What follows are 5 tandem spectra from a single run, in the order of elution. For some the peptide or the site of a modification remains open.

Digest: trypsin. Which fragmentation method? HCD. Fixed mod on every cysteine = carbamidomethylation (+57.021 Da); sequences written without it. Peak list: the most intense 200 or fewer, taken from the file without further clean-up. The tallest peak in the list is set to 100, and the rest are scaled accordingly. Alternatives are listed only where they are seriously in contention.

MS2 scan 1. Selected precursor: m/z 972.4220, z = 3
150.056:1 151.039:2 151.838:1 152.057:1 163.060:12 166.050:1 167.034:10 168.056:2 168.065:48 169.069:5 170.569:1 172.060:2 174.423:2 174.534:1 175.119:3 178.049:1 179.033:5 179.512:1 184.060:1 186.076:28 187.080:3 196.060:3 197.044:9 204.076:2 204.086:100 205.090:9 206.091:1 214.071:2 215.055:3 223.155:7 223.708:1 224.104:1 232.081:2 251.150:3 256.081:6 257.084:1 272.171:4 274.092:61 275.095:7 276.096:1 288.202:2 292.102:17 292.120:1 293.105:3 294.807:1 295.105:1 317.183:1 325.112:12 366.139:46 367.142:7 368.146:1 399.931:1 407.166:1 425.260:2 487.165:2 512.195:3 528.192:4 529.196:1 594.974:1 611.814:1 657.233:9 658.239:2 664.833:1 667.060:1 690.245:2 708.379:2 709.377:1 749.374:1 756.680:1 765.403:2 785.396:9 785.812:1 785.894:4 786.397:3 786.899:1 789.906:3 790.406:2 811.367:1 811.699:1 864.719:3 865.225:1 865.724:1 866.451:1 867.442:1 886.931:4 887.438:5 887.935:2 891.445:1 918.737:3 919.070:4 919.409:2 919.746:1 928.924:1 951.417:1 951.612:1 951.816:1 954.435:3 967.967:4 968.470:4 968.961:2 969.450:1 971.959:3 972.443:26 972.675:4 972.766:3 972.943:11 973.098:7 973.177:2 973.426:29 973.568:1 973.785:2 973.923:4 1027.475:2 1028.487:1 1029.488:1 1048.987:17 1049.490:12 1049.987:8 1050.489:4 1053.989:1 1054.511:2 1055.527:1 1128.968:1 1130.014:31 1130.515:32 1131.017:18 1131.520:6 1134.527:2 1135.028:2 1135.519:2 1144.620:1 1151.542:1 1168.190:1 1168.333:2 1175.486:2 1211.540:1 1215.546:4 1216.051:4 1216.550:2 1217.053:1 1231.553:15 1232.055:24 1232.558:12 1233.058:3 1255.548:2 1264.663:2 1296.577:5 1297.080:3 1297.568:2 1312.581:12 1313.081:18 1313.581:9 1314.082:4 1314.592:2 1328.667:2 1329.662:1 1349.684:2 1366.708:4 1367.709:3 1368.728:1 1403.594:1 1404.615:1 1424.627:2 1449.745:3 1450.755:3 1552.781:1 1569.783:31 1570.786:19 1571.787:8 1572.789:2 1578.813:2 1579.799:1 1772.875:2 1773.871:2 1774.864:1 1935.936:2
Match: VVNSTTGPGEHLR plus an N-glycan near 1549 Da; its composition is open (prob. 0.90)
Measured neutral mass: 2914.244 Da
Peak labels: y1 (175.119), y2 (288.202), y3 (425.260), y6 (708.379), y7 (765.403), y8 (866.451), y10 (1054.511), y11-NH3 (1151.542), ox HexNAc-2H2O (168.065), ox HexNAc-H2O (186.076), ox HexNAc (204.086), ox NeuAc-H2O (274.092), ox NeuAc (292.102), ox HexHexNAc (366.139), ox Hex2HexNAc (528.192), ox HexHexNAcNeuAc (657.233), Y1++ (785.396), Y2++ (886.931), Y3++ (967.967), Y4++ (1048.987), Y5++ (1130.014), Y0 (1366.708), Y1 (1569.783), Y2 (1772.875), int. HL-CO (223.155), int. HL (251.150), ox HexNAc-2H2O isotope (169.069), ox HexNAc-H2O isotope (187.080), ox HexNAc isotope (205.090), ox HexNAc 2nd isotope (206.091), ox NeuAc-H2O isotope (275.095), ox NeuAc-H2O 2nd isotope (276.096), ox NeuAc isotope (293.105), ox HexHexNAc isotope (367.142), ox HexHexNAc 2nd isotope (368.146), ox Hex2HexNAc isotope (529.196), ox HexHexNAcNeuAc isotope (658.239), y6 isotope (709.377), Y1++ isotope (785.894), Y1++ 2nd isotope (786.397), Y1++ 3rd isotope (786.899), Y2++ isotope (887.438), Y2++ 2nd isotope (887.935), Y3++ isotope (968.470), Y4++ isotope (1049.490), Y4++ 2nd isotope (1049.987), Y4++ 3rd isotope (1050.489), Y5++ isotope (1130.515), Y5++ 2nd isotope (1131.017), Y5++ 3rd isotope (1131.520), Y0 isotope (1367.709), Y1 isotope (1570.786), Y1 2nd isotope (1571.787), Y1 3rd isotope (1572.789), Y2 isotope (1773.871), Y2 2nd isotope (1774.864)

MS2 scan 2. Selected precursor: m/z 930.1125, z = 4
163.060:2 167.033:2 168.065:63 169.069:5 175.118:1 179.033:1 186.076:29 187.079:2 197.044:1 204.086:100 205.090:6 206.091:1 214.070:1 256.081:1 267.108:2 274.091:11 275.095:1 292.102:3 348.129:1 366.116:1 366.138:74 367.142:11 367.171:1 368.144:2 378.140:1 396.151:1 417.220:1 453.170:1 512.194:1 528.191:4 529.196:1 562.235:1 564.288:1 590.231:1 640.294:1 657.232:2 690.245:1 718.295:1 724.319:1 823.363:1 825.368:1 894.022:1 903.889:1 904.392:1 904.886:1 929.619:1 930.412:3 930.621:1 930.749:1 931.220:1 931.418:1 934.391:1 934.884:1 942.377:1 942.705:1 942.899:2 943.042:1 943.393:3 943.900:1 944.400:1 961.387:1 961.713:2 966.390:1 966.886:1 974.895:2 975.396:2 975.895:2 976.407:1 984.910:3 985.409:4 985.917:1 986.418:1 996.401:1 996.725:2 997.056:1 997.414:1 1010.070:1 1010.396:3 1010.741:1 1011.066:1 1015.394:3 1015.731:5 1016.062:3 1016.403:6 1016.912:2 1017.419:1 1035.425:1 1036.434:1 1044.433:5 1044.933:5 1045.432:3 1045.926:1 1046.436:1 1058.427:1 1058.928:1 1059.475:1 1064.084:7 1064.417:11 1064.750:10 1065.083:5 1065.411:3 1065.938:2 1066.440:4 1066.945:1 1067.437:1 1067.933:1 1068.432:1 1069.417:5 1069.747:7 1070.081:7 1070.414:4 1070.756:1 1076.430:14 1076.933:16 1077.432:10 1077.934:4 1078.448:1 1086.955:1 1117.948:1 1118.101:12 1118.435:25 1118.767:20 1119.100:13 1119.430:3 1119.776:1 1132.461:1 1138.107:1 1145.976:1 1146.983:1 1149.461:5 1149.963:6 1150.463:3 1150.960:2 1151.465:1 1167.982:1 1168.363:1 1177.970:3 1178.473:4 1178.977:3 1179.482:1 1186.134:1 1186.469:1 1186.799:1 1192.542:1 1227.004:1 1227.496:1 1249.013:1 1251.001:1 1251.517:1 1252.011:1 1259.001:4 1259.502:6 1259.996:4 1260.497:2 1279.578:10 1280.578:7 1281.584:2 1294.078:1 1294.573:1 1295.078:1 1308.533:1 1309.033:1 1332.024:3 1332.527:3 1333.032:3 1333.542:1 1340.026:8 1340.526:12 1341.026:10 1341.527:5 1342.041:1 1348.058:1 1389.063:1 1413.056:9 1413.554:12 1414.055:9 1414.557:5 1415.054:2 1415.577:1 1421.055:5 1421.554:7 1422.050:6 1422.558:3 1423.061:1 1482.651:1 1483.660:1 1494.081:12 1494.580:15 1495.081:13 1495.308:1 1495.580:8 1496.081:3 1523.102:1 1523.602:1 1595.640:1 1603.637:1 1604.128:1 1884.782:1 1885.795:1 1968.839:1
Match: unknown
Measured neutral mass: 3716.421 Da

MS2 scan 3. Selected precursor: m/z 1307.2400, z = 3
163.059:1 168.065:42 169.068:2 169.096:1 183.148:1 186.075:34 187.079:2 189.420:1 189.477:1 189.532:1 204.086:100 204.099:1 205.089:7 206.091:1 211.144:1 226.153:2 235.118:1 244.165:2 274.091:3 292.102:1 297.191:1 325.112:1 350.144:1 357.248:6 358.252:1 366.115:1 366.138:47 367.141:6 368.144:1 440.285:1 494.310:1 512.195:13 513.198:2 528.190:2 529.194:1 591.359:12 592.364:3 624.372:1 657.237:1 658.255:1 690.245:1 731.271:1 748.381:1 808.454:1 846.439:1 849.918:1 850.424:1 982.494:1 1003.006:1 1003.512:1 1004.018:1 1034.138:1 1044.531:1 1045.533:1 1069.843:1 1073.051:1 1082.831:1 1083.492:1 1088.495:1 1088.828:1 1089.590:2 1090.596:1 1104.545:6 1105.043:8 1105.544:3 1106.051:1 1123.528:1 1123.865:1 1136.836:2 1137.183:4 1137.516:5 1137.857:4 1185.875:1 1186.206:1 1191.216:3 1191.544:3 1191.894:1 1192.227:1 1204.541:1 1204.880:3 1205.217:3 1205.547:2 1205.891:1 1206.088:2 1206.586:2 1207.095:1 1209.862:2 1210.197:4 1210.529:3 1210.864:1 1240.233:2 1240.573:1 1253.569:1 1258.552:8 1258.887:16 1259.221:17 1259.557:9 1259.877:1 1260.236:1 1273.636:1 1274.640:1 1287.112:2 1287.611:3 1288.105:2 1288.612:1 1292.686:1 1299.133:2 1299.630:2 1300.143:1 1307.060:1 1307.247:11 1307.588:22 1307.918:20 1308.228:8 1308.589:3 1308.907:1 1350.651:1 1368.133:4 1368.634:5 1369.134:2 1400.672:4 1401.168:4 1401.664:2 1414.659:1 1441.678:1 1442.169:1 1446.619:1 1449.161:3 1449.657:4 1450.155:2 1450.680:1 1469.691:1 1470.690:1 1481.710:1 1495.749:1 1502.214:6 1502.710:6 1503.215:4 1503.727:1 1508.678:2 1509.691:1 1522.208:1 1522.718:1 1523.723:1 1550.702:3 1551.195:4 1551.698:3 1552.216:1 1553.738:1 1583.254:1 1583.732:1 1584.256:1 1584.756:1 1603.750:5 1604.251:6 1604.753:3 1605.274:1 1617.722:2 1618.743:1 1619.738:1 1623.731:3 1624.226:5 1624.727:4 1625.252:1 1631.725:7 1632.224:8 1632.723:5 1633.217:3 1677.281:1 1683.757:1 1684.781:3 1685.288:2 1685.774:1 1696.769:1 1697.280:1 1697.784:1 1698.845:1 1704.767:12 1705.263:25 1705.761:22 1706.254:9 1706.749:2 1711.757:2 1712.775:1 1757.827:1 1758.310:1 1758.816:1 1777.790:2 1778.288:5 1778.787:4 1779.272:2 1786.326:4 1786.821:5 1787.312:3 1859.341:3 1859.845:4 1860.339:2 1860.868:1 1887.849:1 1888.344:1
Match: unassigned
Measured neutral mass: 3918.698 Da

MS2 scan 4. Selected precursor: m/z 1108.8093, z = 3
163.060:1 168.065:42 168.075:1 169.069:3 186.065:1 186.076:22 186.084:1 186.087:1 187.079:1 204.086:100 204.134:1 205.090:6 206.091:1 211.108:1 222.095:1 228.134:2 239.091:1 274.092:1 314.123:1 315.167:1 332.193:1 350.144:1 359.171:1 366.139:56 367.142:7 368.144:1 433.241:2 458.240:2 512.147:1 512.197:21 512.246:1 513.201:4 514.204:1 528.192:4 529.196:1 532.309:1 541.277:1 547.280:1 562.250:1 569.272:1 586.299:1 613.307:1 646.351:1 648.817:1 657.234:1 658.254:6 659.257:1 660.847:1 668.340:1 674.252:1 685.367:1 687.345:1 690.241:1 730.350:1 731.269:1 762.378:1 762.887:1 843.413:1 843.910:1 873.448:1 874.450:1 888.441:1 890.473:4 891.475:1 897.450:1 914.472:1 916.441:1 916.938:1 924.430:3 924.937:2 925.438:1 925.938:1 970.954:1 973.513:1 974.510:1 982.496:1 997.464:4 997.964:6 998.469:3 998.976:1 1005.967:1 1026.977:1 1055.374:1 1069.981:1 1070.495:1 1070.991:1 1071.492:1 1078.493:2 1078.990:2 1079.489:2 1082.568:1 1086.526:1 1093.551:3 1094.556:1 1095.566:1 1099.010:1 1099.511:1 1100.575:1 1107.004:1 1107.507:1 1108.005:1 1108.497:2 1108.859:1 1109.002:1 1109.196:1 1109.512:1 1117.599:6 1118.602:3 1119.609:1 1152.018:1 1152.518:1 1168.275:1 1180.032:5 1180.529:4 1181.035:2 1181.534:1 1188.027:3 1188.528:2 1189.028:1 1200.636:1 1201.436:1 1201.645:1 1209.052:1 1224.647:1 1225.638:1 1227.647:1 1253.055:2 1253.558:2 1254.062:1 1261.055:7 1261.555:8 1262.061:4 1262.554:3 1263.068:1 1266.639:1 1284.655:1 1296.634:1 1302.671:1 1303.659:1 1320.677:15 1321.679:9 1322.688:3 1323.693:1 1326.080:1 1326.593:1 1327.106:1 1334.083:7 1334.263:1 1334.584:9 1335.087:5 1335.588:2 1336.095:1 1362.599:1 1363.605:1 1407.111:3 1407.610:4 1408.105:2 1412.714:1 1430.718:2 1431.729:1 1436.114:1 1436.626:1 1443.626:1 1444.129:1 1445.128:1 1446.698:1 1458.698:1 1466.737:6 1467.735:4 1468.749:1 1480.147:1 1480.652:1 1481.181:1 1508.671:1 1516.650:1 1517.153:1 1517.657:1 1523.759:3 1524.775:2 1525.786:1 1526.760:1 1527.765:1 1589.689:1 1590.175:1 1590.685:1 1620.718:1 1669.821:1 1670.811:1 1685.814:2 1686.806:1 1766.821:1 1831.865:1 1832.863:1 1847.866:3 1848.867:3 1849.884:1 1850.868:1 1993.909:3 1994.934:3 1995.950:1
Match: VQPFNVTQGK, glycosylated (about 2206 Da of glycan, composition uncertain), taking the precursor as the M+1 isotope peak (prob. 0.90)
Measured neutral mass: 3323.406 Da
Peak labels: y4 (433.241), y8 (890.473), b2 (228.134), b6 (685.367), y8-NH3 (873.448), ox HexNAc-2H2O (168.065), ox HexNAc-H2O (186.076), ox HexNAc (204.086), ox HexHexNAc (366.139), ox HexHexNAcFuc (512.197), ox Hex2HexNAc (528.192), Y1++ (660.847), Y2++ (762.378), Y4++ (924.430), Y0 (1117.599), Y1 (1320.677), Y1+Fuc (1466.737), Y2 (1523.759), Y2+Fuc (1669.821), Y3 (1685.814), Y4 (1847.866), int. QG (186.087), int. NVT (315.167), int. PFN (359.171), int. PFNV (458.240), int. PFNVTQ (687.345), ox HexNAc-2H2O isotope (169.069), ox HexNAc-H2O isotope (187.079), ox HexNAc isotope (205.090), ox HexNAc 2nd isotope (206.091), ox HexHexNAc isotope (367.142), ox HexHexNAc 2nd isotope (368.144), ox HexHexNAcFuc isotope (513.201), ox HexHexNAcFuc 2nd isotope (514.204), ox Hex2HexNAc isotope (529.196), Y2++ isotope (762.887), y8-NH3 isotope (874.450), y8 isotope (891.475), Y4++ isotope (924.937), Y4++ 2nd isotope (925.438), Y4++ 3rd isotope (925.938), Y0 isotope (1118.602), Y0 2nd isotope (1119.609), Y1 isotope (1321.679), Y1 2nd isotope (1322.688), Y1 3rd isotope (1323.693), Y1+Fuc isotope (1467.735), Y1+Fuc 2nd isotope (1468.749), Y2+Fuc isotope (1670.811), Y3 isotope (1686.806), Y4 isotope (1848.867), Y4 2nd isotope (1849.884)

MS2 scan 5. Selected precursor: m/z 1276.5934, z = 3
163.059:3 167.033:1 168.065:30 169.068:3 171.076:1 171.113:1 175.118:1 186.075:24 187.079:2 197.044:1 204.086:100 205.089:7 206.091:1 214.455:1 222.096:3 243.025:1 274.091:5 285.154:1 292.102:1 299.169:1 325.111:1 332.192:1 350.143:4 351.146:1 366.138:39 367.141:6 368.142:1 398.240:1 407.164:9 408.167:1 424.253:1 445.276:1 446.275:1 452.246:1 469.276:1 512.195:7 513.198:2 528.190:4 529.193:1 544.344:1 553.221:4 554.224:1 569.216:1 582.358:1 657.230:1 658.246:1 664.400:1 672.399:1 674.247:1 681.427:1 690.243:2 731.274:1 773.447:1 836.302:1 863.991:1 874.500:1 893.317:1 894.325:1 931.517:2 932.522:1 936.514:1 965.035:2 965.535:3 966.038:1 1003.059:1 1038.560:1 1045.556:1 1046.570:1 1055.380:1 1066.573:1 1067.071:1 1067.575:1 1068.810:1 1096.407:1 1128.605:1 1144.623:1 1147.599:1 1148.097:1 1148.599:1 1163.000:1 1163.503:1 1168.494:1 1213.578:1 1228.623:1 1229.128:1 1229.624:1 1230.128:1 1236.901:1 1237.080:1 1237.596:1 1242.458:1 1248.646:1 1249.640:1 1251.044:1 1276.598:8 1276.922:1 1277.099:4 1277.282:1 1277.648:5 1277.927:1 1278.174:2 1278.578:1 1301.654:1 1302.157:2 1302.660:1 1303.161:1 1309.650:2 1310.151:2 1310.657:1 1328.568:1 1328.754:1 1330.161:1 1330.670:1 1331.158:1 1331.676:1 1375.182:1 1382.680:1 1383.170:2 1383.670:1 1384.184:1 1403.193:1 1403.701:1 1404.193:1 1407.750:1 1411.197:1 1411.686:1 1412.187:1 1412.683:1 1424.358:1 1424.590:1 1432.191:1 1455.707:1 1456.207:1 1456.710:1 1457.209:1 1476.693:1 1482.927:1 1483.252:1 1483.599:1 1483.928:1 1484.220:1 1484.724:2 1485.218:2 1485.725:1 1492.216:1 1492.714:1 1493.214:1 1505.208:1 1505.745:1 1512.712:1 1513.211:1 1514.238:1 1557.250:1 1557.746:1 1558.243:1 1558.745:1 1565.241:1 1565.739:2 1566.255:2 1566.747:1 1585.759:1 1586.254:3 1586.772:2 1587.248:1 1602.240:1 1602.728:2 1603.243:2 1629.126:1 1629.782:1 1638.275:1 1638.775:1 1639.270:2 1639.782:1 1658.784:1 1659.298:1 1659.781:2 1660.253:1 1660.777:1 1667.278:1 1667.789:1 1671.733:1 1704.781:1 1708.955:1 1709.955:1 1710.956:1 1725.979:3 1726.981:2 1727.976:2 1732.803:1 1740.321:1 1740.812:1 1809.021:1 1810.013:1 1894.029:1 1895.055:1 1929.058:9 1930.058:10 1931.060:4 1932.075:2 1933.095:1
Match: GLNIALVN[Glycan:HexNAc5Hex4Fuc1NeuAc1]GTTGAVLGQK picked at isotope +1 (prob. 0.90)
Measured neutral mass: 3826.758 Da (M+1 peak)
Peak labels: y3 (332.192), y4 (445.276), y10 (931.517), y11 (1045.556), b5 (469.276), b7 (681.427), ox HexNAc-2H2O (168.065), ox HexNAc-H2O (186.075), ox HexNAc (204.086), ox NeuAc-H2O (274.091), ox NeuAc (292.102), ox HexHexNAc (366.138), ox HexHexNAcFuc (512.195), ox Hex2HexNAc (528.190), ox HexHexNAcNeuAc (657.230), Y1++ (965.035), Y3++ (1147.599), Y4++ (1228.623), Y5++ (1309.650), Y0 (1725.979), Y1 (1929.058), int. AV (171.113), int. NIA (299.169), int. ALVN (398.240), ox HexNAc-2H2O isotope (169.068), ox HexNAc-H2O isotope (187.079), ox HexNAc isotope (205.089), ox HexNAc 2nd isotope (206.091), ox HexHexNAc isotope (367.141), ox HexHexNAc 2nd isotope (368.142), y4 isotope (446.275), ox HexHexNAcFuc isotope (513.198), ox Hex2HexNAc isotope (529.193), y10 isotope (932.522), Y1++ isotope (965.535), Y1++ 2nd isotope (966.038), Y3++ isotope (1148.097), Y3++ 2nd isotope (1148.599), Y4++ isotope (1229.128), Y4++ 2nd isotope (1229.624), Y4++ 3rd isotope (1230.128), Y5++ isotope (1310.151), Y5++ 2nd isotope (1310.657), Y0 isotope (1726.981), Y0 2nd isotope (1727.976), Y1 isotope (1930.058), Y1 2nd isotope (1931.060), Y1 3rd isotope (1932.075)